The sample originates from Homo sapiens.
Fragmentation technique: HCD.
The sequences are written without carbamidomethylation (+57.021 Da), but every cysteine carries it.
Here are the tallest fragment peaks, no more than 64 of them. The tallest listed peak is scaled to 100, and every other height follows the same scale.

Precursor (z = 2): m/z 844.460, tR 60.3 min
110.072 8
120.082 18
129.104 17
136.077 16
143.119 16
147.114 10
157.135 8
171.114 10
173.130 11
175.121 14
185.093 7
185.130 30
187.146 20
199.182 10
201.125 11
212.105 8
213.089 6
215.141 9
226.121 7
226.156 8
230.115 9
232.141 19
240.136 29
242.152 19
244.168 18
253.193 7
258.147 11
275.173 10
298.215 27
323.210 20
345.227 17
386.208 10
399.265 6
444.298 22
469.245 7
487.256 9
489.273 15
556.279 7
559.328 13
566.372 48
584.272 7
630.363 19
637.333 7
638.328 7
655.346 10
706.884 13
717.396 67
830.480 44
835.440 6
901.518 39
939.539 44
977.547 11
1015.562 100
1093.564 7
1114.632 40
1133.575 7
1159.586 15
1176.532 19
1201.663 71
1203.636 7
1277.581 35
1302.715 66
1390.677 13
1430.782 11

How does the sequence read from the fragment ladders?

With m/z 844.460 and charge 2+, the precursor has a neutral mass of 1686.905 Da.

The y ions, taken from the C-terminus, build up from water plus a proton (19.018):
y1 175.121: +156.103 = R
y2 232.141: +57.020 = G
y3 345.227: +113.086 = L/I
y4 444.298: +99.071 = V
y5 559.328: +115.030 = D
y6 630.363: +71.035 = A
y7 717.396: +87.033 = S
y8 830.480: +113.084 = L/I
y9 901.518: +71.038 = A
y10 1015.562: +114.044 = N
y11 1114.632: +99.070 = V
y12 1201.663: +87.031 = S
y13 1302.715: +101.052 = T
y14 1430.782: +128.067 = Q
The last y ion falls 257.13 short of MH+, which corresponds to a gap that fits A + W, or E + K, or R + T (order open)

b ions: N-terminus first, starting mass one proton (1.007):
b? 258.147: +257.140 = a gap that fits E + K, or R + T (order open)
b? 386.208: +128.061 = Q
b? 487.256: +101.048 = T

Partial sequence: {257.140}QTSVNALSADVLGR. Each L may be isoleucine.

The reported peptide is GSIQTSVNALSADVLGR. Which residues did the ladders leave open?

257.140 = GSI (calculated 257.138)
The whole peptide comes to 1686.890 Da, against 1686.905 measured.

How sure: almost certain, 99%
Fragment annotation: 1015.56 [y10], 1201.66 [y12], 717.40 [y7], 1302.72 [y13], 830.48 [y8], 1114.63 [y11], 901.52 [y9], 185.13 [int AL], 240.14 [b3-H2O], 444.30 [y4], 232.14 [y2], 242.15 [int IQ], 630.36 [y6], 345.23 [y3], 143.12 [int LG-CO], 175.12 [y1], 559.33 [y5], 706.88 [y14-H2O++], 173.13 [int SI-CO], 201.13 [int SI], 1430.78 [y14], 258.15 [b3], 386.21 [b4], 655.35 [b7-H2O], 171.11 [int LG], 230.12 [int QT], 487.26 [b5], 212.11 [int QT-H2O], 157.14 [int AL-CO], 469.25 [b5-H2O], 556.28 [b6-H2O]